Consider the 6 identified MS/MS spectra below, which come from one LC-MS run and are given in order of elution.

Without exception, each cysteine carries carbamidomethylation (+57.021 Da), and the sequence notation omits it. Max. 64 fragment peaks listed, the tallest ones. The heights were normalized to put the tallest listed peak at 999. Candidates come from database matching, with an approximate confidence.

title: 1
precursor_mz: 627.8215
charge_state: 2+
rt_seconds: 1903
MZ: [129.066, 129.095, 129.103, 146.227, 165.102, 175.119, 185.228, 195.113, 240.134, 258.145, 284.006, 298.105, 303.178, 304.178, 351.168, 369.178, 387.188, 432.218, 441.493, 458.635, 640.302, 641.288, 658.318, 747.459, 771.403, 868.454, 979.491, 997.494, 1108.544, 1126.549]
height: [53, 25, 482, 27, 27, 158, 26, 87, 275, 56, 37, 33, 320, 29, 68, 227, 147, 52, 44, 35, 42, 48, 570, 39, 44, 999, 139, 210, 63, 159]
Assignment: KEEPLPEEQR 0.99
Chemical formula: C53H87N15O20
Calculated mass: 1253.6252 Da
Protein's organism: Homo sapiens
Order not fixed by the main ion series: P6-E7
What each peak is: {"y1": 175.119, "b2-H2O": 240.134, "b2": 258.145, "y2": 303.178, "b3-H2O": 369.178, "b3": 387.188, "y3": 432.218, "y5-H2O": 640.302, "y5-NH3": 641.288, "y5": 658.318, "y6": 771.403, "y7": 868.454, "y8-H2O": 979.491, "y8": 997.494, "y9": 1126.549}

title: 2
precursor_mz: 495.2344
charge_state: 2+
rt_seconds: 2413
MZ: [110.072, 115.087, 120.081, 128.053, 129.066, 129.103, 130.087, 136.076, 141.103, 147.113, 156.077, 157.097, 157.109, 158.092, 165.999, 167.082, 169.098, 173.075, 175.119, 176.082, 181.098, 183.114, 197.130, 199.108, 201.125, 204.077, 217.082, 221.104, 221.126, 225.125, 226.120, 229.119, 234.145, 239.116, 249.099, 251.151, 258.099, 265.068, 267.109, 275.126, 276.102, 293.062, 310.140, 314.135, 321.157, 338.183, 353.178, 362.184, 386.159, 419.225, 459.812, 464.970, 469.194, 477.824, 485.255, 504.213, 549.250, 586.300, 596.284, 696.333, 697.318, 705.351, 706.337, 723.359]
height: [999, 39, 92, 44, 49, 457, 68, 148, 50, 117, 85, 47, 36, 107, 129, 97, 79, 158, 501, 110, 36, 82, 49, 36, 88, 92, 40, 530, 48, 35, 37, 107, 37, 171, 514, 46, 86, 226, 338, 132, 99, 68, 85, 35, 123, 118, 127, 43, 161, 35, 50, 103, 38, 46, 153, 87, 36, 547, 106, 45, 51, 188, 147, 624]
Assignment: EHHTFYR 0.99
Chemical formula: C45H60N14O12
Calculated mass: 988.4515 Da
Protein's organism: Homo sapiens
Order not fixed by the main ion series: E1-H2
What each peak is: {"imm. H": 110.072, "imm. F": 120.081, "imm. Y": 136.076, "y1-H2O": 157.109, "y1-NH3": 158.092, "y1": 175.119, "a2": 239.116, "b2-H2O": 249.099, "b2": 267.109, "internal HH": 275.126, "y2-NH3": 321.157, "y2": 338.183, "y5-H2O(2+)": 353.178, "y5(2+)": 362.184, "b3-H2O": 386.159, "y3": 485.255, "internal HTFY": 549.250, "y4": 586.300, "y5-H2O": 705.351, "y5-NH3": 706.337, "y5": 723.359}

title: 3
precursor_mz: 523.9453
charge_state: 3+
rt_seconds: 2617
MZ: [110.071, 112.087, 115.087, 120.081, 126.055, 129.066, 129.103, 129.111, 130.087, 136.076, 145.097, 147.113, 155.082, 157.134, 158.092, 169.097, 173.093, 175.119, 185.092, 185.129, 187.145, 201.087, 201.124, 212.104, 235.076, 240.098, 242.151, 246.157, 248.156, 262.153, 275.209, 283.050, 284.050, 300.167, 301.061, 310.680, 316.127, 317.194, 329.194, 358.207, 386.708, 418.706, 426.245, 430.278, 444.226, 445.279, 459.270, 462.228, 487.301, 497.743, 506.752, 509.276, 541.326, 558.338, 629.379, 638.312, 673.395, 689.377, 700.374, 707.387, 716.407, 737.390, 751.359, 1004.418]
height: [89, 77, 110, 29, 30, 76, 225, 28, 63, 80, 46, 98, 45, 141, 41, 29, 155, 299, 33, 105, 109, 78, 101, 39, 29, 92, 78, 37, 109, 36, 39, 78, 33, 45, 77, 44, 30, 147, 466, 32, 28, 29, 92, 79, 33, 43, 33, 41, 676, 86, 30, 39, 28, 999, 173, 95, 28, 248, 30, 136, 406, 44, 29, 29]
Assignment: TARPPPSM(+15.99)SAAGLAAR 0.99
Chemical formula: C65H112N22O21S
Calculated mass: 1568.8093 Da
Protein's organism: Homo sapiens
Order not fixed by the main ion series: T1-A2
What each peak is: {"imm. R-NH3": 112.087, "internal AG": 129.066, "a2": 145.097, "b2-H2O": 155.082, "internal LA-CO": 157.134, "y1-NH3": 158.092, "b2": 173.093, "y1": 175.119, "internal PS": 185.092, "internal LA": 185.129, "internal SM(+15.99)": 235.076, "internal AGL": 242.151, "y2": 246.157, "b5(2+)": 262.153, "y3-NH3": 300.167, "b6(2+)": 310.680, "y3": 317.194, "b3": 329.194, "b8-H2O(2+)": 418.706, "b4": 426.245, "y4": 430.278, "b9-H2O(2+)": 462.228, "y5": 487.301, "b10-H2O(2+)": 497.743, "b10(2+)": 506.752, "y6": 558.338, "y7": 629.379, "b7-H2O": 689.377, "b7": 707.387, "y8": 716.407}

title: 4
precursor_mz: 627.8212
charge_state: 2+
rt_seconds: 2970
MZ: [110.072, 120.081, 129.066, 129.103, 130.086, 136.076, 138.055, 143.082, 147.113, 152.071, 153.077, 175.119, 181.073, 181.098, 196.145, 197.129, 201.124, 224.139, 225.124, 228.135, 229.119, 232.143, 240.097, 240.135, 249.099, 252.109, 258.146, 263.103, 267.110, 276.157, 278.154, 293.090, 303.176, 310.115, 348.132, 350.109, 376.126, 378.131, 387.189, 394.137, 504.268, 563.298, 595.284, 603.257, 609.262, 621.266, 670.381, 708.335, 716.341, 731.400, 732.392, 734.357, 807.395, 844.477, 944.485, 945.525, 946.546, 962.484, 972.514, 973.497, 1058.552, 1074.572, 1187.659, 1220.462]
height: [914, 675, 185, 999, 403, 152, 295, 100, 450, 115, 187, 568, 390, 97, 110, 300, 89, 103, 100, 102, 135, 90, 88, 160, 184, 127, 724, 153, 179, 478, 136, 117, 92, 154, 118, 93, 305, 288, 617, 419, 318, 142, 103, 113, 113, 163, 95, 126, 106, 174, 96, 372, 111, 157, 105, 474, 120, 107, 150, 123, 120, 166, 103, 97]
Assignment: (+43.01)-HETLNIVEEK 0.99
Chemical formula: C53H87N15O20
Calculated mass: 1253.6252 Da
Protein's organism: Homo sapiens
Order not fixed by the main ion series: N5-I6, V7-E8
What each peak is: {"imm. H": 110.072, "y1-H2O": 129.103, "y1-NH3": 130.086, "y1": 147.113, "a1": 153.077, "b1": 181.073, "internal VE-CO": 201.124, "internal LN": 228.135, "internal VE": 229.119, "y2-H2O": 258.146, "y2": 276.157, "b2": 310.115, "y3-H2O": 387.189, "y4": 504.268, "b5-NH3": 621.266, "y6": 731.400, "b6-NH3": 734.357, "y7": 844.477, "y8": 945.525, "y9": 1074.572}

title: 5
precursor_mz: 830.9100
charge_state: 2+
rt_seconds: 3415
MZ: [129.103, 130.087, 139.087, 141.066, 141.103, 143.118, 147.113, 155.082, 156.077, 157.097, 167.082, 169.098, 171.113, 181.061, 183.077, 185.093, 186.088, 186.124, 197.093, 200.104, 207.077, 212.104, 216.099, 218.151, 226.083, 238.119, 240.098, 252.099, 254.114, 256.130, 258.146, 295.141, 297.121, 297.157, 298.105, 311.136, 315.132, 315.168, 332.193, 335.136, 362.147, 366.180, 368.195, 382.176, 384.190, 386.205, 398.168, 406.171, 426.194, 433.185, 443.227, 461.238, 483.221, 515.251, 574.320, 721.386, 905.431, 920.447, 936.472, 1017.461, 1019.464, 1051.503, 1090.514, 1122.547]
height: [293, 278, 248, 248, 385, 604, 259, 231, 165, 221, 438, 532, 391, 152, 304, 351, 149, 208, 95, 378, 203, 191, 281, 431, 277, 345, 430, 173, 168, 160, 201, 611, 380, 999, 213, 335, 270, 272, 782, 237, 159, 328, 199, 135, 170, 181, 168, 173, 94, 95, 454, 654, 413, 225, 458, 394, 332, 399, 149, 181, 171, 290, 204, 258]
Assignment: (+42.01)-LSPAQADSQFLENAK 0.99
Chemical formula: C72H113N19O26
Calculated mass: 1659.8104 Da
Protein's organism: Homo sapiens
Order not fixed by the main ion series: L1-Q5, S8-Q9
What each peak is: {"y1-H2O": 129.103, "y1-NH3": 130.087, "y1": 147.113, "y2": 218.151, "internal SPA-H2O": 238.119, "internal SPA": 256.130, "internal PAQ": 297.157, "internal QAD": 315.132, "y3-NH3": 315.168, "y3": 332.193, "internal PAQA": 368.195, "internal SPAQ": 384.190, "y4-H2O": 443.227, "y4": 461.238, "internal PAQAD": 483.221, "y5": 574.320, "y6": 721.386, "y8": 936.472, "y9": 1051.503, "y10": 1122.547}

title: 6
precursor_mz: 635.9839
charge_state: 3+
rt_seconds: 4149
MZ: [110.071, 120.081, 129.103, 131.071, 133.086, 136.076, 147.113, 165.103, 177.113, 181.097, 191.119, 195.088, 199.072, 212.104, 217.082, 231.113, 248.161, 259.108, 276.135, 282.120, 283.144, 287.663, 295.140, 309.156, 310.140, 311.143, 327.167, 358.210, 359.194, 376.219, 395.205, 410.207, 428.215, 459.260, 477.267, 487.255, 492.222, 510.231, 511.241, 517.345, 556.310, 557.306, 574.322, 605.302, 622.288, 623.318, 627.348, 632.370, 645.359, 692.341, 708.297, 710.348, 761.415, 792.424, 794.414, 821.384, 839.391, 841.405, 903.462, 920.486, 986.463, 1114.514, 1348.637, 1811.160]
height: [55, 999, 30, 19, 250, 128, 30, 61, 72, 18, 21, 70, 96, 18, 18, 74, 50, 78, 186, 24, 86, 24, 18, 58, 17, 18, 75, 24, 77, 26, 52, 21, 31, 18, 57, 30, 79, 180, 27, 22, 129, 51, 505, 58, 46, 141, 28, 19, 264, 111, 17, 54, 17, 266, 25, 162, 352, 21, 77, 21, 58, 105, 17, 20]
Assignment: HGSIDLSEFQFAPTQTK 0.99
Chemical formula: C85H128N22O28
Calculated mass: 1904.9268 Da
Protein's organism: Homo sapiens
Order not fixed by the main ion series: H1-G2
What each peak is: {"imm. H": 110.071, "imm. F": 120.081, "y1-H2O": 129.103, "y1": 147.113, "b2": 195.088, "internal SE-H2O": 199.072, "internal SE": 217.082, "y2": 248.161, "internal FQ": 276.135, "b3": 282.120, "y5(2+)": 287.663, "internal PTQ-H2O": 309.156, "internal PTQ": 327.167, "y3-H2O": 358.210, "y3-NH3": 359.194, "y3": 376.219, "b4": 395.205, "internal PTQT": 428.215, "y4-H2O": 459.260, "y4": 477.267, "b5-H2O": 492.222, "b5": 510.231, "y5-H2O": 556.310, "y5": 574.322, "b6-H2O": 605.302, "b11-H2O(2+)": 622.288, "b6": 623.318, "y6-H2O": 627.348, "y6": 645.359, "b7-H2O": 692.341, "b7": 710.348, "y7": 792.424, "b8-H2O": 821.384, "b8": 839.391, "y8-NH3": 903.462, "y8": 920.486, "b9": 986.463, "b10": 1114.514}

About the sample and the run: Organism: Homo sapiens. Precursor fragmentation: HCD.